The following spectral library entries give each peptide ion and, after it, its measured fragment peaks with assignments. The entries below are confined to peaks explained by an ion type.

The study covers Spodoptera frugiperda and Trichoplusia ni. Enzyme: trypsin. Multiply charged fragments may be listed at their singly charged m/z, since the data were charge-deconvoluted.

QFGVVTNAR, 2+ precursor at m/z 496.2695
120.081 39 immonium F
175.119 5 y1+
248.139 25 a2+
258.124 8 b2-H2O+
259.106 4 b2-NH3+
461.248 42 y4+
560.318 93 y5+
659.383 30 y6+
716.406 100 y7+
863.462 7 y8+
Estimated confidence: very high, 99%